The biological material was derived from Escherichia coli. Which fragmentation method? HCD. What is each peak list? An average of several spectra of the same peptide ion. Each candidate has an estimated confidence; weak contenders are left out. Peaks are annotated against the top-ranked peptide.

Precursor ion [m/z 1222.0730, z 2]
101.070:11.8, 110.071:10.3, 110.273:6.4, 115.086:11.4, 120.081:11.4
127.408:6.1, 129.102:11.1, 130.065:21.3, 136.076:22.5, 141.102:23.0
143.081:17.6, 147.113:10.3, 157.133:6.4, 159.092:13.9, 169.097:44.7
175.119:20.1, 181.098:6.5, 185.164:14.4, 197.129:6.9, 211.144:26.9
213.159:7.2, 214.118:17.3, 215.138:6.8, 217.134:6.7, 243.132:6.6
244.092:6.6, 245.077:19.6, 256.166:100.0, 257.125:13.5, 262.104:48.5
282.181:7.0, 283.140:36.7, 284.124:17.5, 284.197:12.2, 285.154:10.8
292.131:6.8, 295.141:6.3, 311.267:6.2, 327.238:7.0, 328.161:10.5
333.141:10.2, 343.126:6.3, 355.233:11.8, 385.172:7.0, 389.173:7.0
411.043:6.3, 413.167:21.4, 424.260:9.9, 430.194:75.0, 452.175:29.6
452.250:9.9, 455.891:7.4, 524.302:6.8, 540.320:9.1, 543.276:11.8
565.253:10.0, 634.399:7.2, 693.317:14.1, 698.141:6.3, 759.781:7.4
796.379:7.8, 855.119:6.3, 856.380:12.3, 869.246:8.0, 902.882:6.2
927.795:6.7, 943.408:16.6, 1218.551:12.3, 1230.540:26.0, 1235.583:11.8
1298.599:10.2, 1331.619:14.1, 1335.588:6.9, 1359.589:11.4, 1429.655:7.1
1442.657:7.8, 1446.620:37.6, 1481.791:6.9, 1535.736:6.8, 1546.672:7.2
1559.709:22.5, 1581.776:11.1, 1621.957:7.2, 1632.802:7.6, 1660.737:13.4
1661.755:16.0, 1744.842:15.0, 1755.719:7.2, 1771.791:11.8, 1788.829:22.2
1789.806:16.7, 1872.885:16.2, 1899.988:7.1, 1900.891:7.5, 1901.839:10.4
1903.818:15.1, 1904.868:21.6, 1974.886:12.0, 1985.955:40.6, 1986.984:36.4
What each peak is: y4 = 452.175, y5 +L = 565.253, y6 +Q = 693.317, y7 +Y = 856.380, y8 +S = 943.408, y10 +TW = 1230.540, y11 +E = 1359.589, y12 +S = 1446.620, y13 +L = 1559.709, y14 +T = 1660.737, y15 +Q = 1788.829, y16 +D = 1903.818, y17 +A = 1974.886, b2 +AA = 143.081, b3 +L = 256.166, b4 +V = 355.233, b6 +NA = 540.320, y15-NH3 = 1771.791, b5-NH3 = 452.250, a2 = 115.086, a4 = 327.238, LPA internal = 282.181, PAN internal = 283.140, ALV internal = 284.197, VNA internal = 285.154, Q immonium = 101.070, Y immonium = 136.076, W immonium = 159.092, y14 iso1 = 1661.755, y15 iso1 = 1789.806
Putative peptide: AALVNADQTLSETWSYQLPANE with a sodium ion in place of a proton (+21.982 Da) (unlocalised)
ID confidence: firm, 99%
Protein match: Glucans biosynthesis protein G (mdoG, P33136)
Residues: 490-511